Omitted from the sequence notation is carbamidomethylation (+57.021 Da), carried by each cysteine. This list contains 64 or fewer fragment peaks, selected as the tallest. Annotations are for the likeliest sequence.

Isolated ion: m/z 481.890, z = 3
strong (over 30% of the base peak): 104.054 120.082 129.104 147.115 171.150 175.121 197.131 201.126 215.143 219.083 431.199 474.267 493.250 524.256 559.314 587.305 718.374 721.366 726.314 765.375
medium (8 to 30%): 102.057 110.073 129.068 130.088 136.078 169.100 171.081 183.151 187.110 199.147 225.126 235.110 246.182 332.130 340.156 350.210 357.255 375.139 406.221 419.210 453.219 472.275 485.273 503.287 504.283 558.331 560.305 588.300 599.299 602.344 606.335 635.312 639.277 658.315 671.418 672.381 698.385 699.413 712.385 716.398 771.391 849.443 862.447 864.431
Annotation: 175.121 = y1 +R, 453.219 = y3 +YD, 524.256 = y4 +A, 639.277 = y5 +D, 726.314 = y6 +S, 419.210 = b3 +DRF, 587.305 = b5 +PA, 472.275 = int(RFPA), 104.054 = immonium M, 120.082 = immonium F, 136.078 = immonium Y
Peptide: DRFPAMSDAYDR (0.99)
Formula: C61H90N18O21S; Monoisotopic mass: 1442.6249 Da; Bonds covered: 7 of 11; Protein match: Purine nucleoside phosphorylase (PNP, P00491); Protein positions: 157-168; Species: Homo sapiens; Observed mass: 1442.648 Da

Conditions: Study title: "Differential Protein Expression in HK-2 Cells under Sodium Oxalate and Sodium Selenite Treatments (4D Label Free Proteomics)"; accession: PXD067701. Taxon: Homo sapiens. Conditions of this sample: strain: HK-2; material: cells; treatment: sodium oxalate. Proteins were subjected to digestion with trypsin. Precursors were fragmented using HCD; instrument: Q Exactive.